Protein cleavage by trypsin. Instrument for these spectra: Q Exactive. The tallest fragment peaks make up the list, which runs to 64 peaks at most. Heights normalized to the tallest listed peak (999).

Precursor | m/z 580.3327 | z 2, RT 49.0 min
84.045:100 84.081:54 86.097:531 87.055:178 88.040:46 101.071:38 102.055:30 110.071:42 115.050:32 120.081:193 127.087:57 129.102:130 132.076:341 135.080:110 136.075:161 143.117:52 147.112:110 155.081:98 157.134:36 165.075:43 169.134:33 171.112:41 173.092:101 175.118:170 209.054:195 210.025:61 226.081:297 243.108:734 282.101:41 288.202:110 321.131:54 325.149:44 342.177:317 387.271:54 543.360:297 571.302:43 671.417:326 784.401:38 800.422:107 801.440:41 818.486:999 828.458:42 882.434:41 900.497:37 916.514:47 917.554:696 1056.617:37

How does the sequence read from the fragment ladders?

Precursor at m/z 580.3327 and 2+, hence neutral mass 1158.651 Da.

y series, read from the C-terminus, starting from water plus a proton (19.018):
y1 175.118: +156.100 = R
y2 288.202: +113.084 = L/I
y3 387.271: +99.069 = V
y? 543.360: +156.089 = possibly R, or G + V (order not shown)
y? 671.417: +128.057 = Q
y? 818.486: +147.069 = F
y? 917.554: +99.068 = V
Between the last y ion and the whole peptide (MH+): 242.10 = possibly N + Q (order not shown)

b ladder, starting at 1.007 for a proton, read from the N-terminus:
b2 243.108: +242.101 = possibly N + Q (order not shown)
b3 342.177: +99.069 = V

These singly charged ions give only part of the sequence: <gap 242.101>VFQ<gap 156.089>VLR. L stands for leucine or isoleucine, which have the same mass.

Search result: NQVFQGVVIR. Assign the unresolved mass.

NQ accounts for the 242.101 gap (calc. 242.102).
GV accounts for the 156.089 gap (calc. 156.090).
Its calculated mass is 1158.651 Da, and the precursor gives 1158.651.

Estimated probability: 0.99
Labelled peaks: Q-NH3 immonium at 84.05 | L/I immonium at 86.10 | a1 at 87.06 | Q immonium at 101.07 | F immonium at 120.08 | y1 at 175.12 | b2-NH3 at 226.08 | b2 at 243.11 | y2 at 288.20 | b3-NH3 at 325.15 | b3 at 342.18 | y3 at 387.27 | y5 at 543.36 | y6 at 671.42 | y7 at 818.49 | y8 at 917.55